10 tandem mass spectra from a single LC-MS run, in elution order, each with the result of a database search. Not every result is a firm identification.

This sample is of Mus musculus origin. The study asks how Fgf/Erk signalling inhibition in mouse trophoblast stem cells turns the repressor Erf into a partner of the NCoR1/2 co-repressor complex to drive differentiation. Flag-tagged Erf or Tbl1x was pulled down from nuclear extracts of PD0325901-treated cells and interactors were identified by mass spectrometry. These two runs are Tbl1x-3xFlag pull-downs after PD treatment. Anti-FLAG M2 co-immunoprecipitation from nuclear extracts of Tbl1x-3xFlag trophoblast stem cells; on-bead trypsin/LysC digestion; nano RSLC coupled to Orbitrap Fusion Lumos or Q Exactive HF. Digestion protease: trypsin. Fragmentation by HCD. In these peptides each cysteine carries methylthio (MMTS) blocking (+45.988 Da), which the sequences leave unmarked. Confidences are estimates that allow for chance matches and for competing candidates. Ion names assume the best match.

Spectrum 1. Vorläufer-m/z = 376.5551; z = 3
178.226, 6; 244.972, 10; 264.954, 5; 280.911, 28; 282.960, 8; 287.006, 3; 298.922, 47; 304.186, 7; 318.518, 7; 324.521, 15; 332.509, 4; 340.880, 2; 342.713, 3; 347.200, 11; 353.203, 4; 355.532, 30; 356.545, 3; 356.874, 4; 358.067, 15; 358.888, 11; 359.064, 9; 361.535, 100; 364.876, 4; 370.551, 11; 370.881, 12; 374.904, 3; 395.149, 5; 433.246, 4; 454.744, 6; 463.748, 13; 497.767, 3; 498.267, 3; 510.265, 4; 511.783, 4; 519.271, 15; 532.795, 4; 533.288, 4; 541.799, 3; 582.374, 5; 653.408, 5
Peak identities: none
Top hit: no peptide assigned

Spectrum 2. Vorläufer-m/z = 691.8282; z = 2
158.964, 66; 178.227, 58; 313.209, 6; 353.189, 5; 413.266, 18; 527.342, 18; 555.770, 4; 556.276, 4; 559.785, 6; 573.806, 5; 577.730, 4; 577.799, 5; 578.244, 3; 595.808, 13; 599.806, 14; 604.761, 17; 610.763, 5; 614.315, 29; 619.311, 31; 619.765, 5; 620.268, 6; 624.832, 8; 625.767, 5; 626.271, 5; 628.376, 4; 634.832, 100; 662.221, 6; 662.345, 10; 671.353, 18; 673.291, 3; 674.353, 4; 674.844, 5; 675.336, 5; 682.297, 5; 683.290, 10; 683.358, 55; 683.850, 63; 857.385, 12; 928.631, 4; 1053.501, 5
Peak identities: none
Top hit: not identified

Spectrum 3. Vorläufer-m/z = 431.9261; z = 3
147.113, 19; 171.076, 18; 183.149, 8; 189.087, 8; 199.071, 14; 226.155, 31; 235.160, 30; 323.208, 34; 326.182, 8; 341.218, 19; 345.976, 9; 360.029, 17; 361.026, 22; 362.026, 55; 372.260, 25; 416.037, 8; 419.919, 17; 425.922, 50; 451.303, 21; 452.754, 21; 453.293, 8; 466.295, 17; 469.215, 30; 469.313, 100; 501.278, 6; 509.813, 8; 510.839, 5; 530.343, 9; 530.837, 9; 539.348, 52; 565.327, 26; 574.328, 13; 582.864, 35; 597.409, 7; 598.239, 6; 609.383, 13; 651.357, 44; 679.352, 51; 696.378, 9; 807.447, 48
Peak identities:
* 147.113 = y1
* 372.260 = y3
* 469.313 = y4
* 235.160 = y4 2+
* 597.409 = y5
* 510.839 = y9 2+
* 539.348 = y10 2+
* 582.864 = y11 2+
* 574.328 = b11 2+
* 451.303 = y4-H2O
* 530.837 = y10-NH3 2+
* 199.071 = b2-H2O
* 469.215 = b5-H2O
* 679.352 = b7-H2O
* 807.447 = b8-H2O
* 452.754 = b9-H2O 2+
* 501.278 = b10-H2O 2+
* 565.327 = b11-H2O 2+
* 189.087 = a2
* 425.922 = precursor-H2O 3+
* 226.155 = int KP
* 323.208 = int KPP
Top hit: ESGGRPIKPPKK (secure)
Calculated monoisotopic mass: 1292.7565 Da | Organism: Mus musculus

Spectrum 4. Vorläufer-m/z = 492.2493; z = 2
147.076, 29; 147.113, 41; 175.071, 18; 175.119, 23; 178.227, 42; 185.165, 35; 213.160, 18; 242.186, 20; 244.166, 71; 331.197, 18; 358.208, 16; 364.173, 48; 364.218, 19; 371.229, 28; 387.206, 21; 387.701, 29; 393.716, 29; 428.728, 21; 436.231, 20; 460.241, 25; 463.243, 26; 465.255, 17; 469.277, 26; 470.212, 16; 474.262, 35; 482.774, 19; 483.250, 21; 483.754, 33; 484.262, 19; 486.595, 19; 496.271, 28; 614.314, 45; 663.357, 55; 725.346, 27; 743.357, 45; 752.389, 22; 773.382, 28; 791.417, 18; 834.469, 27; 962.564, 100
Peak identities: none
Top hit: not identified

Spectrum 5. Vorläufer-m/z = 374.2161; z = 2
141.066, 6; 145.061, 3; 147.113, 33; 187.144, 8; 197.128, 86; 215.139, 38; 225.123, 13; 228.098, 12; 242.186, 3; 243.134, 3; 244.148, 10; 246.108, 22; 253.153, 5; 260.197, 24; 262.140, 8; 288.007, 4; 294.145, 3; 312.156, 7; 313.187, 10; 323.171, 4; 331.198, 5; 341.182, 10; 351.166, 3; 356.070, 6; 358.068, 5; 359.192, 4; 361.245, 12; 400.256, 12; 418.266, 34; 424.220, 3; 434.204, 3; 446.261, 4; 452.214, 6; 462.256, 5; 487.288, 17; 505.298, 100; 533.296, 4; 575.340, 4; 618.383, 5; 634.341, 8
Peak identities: none
Top hit: none found

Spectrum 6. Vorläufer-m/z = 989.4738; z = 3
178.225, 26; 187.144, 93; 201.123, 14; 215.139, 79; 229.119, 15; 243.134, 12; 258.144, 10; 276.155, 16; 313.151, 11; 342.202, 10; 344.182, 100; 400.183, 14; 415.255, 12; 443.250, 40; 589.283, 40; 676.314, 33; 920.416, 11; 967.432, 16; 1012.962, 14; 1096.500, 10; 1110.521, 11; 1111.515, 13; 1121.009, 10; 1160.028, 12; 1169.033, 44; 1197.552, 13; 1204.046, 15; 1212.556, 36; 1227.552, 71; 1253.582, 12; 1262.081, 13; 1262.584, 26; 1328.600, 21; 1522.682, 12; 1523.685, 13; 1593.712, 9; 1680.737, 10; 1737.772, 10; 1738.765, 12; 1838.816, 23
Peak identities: none
Top hit: not identified
Seems to contain ions of: TLEVVSPSQSVTGSAGHTPYYQSPTDEK [z=3] - b2 215.139, y2 276.155, b3 344.182, b4 443.250, y5 589.283, y6 676.314, y8 967.432, y10 1227.552, y11 1328.600, y13 1522.682, y14 1593.712, y16 1737.772, y17 1838.816

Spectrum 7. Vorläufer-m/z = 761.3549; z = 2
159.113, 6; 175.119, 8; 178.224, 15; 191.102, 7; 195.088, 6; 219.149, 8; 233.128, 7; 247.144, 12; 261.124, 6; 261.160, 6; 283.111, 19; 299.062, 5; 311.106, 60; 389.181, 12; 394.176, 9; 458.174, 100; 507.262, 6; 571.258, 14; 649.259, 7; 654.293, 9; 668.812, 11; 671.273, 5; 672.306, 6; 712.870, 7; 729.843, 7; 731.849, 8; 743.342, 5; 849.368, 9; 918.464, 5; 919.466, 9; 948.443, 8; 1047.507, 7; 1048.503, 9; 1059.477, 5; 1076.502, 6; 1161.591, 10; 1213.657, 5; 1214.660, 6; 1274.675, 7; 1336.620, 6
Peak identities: none
Top hit: no reliable match

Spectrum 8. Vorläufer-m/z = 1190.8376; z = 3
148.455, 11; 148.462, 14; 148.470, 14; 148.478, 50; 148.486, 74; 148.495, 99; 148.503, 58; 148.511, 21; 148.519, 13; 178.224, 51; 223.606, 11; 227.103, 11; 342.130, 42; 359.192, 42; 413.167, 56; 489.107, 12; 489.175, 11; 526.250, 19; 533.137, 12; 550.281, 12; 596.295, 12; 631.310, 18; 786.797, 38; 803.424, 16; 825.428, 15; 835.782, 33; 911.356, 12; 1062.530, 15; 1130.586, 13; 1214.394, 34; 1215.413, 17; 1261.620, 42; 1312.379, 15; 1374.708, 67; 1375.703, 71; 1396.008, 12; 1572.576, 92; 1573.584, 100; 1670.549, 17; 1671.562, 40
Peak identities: none
Top hit: unassigned

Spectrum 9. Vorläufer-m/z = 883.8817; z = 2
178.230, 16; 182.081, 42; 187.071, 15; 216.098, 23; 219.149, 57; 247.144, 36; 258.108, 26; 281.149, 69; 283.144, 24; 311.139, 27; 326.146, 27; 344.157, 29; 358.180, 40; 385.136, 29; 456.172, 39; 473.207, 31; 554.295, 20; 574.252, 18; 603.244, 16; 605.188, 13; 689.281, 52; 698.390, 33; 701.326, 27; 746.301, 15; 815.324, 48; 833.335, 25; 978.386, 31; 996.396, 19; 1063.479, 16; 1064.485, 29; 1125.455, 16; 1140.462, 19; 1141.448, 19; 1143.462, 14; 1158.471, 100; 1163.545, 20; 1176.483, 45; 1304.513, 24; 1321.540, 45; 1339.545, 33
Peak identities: none
Top hit: no confident match

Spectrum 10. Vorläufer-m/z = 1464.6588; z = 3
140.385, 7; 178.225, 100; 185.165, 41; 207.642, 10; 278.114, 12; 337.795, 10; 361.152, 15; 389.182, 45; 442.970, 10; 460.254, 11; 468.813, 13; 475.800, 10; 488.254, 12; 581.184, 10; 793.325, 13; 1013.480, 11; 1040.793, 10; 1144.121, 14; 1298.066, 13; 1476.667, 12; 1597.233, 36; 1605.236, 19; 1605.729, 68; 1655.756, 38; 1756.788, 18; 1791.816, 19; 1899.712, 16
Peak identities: none
Top hit: no confident match